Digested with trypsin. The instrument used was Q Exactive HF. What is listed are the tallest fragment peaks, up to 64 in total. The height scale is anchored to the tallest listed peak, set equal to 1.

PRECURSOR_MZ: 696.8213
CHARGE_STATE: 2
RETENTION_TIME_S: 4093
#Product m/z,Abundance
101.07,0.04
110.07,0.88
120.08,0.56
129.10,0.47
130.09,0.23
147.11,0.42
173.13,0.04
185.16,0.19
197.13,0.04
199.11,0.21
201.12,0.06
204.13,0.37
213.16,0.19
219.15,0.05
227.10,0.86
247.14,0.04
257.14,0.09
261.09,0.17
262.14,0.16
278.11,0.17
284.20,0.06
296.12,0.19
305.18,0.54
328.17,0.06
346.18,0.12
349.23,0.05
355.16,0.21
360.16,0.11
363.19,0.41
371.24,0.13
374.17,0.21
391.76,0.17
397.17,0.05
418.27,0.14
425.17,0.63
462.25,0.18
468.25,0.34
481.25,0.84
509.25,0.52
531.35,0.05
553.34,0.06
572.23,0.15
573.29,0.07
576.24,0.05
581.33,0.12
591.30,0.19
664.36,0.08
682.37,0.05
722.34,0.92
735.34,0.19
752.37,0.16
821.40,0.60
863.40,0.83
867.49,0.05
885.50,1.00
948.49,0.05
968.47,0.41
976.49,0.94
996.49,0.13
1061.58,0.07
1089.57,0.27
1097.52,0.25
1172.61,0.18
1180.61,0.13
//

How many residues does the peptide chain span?
It has 12 residues.

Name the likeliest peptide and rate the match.
(-17.03)-QSPEFVMEVTDK, probability 0.99

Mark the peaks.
[(722.34, "y6"), (425.17, "b4"), (821.40, "y7"), (120.08, "imm F"), (129.10, "y1-H2O"), (147.11, "y1"), (363.19, "y3"), (968.47, "y8"), (1097.52, "y9"), (130.09, "y1-NH3"), (374.17, "int PEF"), (296.12, "b3"), (591.30, "y5"), (462.25, "y4"), (278.11, "b3-H2O"), (262.14, "y2"), (572.23, "b5"), (360.16, "int VME"), (573.29, "y5-H2O"), (397.17, "a4"), (101.07, "imm Q")]

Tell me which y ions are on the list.
y1, y2, y3, y4, y5, y6, y7, y8 and y9.

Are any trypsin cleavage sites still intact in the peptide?
No site was missed.

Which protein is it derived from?
UTP--glucose-1-phosphate uridylyltransferase (A0A3Q0KM39), residues 280 to 291.